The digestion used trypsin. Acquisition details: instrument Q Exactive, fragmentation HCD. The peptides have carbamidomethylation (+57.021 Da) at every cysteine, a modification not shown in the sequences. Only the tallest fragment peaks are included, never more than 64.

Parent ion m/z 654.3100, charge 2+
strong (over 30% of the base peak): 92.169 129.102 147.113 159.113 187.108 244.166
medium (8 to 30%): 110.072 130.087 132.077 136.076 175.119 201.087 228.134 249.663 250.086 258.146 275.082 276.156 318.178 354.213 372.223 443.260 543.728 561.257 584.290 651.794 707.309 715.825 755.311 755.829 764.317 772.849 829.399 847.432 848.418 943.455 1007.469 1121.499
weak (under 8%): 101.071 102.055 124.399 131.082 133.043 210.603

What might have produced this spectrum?
SVNCGTM(+15.99)VAQPK (almost certain)

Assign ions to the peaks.
Imm-Q: 101.071
y1-H2O: 129.102
y1-NH3: 130.087
Imm-C(cam): 133.043
y1: 147.113
a2: 159.113
b2: 187.108
y2: 244.166
internal NC: 275.082
y3-H2O: 354.213
y3: 372.223
y4: 443.260
y10²⁺: 561.257
y8: 847.432
y9: 1007.469
y10: 1121.499

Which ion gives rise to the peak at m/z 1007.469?
m/z 1007.469 corresponds to y9, i.e. the last 9 residues (CGTMVAQPK), charge 1+.